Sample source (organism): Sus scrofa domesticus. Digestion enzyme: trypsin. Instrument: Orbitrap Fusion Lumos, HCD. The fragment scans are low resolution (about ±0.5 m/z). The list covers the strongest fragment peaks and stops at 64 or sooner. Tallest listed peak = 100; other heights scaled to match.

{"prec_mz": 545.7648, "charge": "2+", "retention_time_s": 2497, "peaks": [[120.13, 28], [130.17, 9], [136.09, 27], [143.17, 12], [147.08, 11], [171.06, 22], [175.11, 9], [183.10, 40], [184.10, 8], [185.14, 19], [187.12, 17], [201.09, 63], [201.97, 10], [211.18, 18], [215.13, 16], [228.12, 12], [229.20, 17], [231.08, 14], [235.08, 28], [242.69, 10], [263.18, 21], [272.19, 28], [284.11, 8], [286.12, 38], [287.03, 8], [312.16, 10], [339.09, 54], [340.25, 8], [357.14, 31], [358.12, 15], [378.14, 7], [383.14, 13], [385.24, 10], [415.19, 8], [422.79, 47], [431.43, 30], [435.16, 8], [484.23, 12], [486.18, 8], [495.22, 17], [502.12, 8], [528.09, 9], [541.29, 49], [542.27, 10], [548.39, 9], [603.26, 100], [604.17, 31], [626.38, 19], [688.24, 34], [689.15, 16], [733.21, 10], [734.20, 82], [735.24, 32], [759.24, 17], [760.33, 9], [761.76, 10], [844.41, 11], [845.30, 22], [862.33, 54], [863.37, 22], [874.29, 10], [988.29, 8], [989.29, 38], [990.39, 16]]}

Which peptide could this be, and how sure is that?
- EVQMGDFVR[Label:13C(6)15N(4)] (0.99)

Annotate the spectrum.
[(185.14, "y1"), (284.11, "y2"), (603.26, "y5"), (734.20, "y6"), (862.33, "y7"), (229.20, "b2"), (357.14, "b3"), (844.41, "y7-18"), (845.30, "y7-17"), (339.09, "b3-18"), (201.09, "a2"), (120.13, "imm(F)"), (604.17, "y5 isotope"), (735.24, "y6 isotope"), (863.37, "y7 isotope")]

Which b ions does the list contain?
b2 and b3.

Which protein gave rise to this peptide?
peptidylprolyl isomerase (FKBP10, A0A8D1J7R8), residues 57 to 65 (not unique: other genes encoding it, 2).

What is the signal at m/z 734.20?
The ion y6 gives the peak at m/z 734.20; it corresponds to the last 6 residues (MGDFVR), charge 1+.